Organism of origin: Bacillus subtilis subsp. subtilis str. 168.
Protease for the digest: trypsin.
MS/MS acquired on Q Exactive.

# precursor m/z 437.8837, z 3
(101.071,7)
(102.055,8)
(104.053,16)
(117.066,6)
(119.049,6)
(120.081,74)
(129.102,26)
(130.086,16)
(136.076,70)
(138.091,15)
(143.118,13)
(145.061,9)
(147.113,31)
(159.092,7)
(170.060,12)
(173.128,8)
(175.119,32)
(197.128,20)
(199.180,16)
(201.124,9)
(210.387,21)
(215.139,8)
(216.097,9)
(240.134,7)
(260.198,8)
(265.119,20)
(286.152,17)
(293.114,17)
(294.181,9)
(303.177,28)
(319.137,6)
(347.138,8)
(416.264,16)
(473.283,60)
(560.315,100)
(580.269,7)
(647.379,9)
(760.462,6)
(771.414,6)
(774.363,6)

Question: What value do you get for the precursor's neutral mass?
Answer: 1310.629 Da, calculated as (m/z − 1.00728) × 3.

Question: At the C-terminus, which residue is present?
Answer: Arginine, i.e. R.

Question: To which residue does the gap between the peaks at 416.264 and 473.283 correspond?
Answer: The gap equals 57.019 and corresponds to glycine (G), which has a residue mass of 57.021.

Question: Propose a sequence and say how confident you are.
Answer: {"YEMSGALSGLQR": "high"}

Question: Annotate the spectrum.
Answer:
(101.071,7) Q immonium
(102.055,8) E immonium
(104.053,16) M immonium
(117.066,6) int SG-CO
(119.049,6) unassigned
(120.081,74) unassigned
(129.102,26) unassigned
(130.086,16) unassigned
(136.076,70) Y immonium
(138.091,15) unassigned
(143.118,13) unassigned
(145.061,9) int SG
(147.113,31) unassigned
(159.092,7) unassigned
(170.060,12) unassigned
(173.128,8) int LS-CO
(175.119,32) y1
(197.128,20) unassigned
(199.180,16) unassigned
(201.124,9) int LS
(210.387,21) unassigned
(215.139,8) unassigned
(216.097,9) int SGA
(240.134,7) unassigned
(260.198,8) unassigned
(265.119,20) a2
(286.152,17) y2-NH3
(293.114,17) b2
(294.181,9) unassigned
(303.177,28) y2
(319.137,6) unassigned
(347.138,8) int MSGA
(416.264,16) y3
(473.283,60) y4
(560.315,100) y5
(580.269,7) unassigned
(647.379,9) unassigned
(760.462,6) unassigned
(771.414,6) unassigned
(774.363,6) unassigned

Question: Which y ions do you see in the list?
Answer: y1, y2, y3, y4 and y5.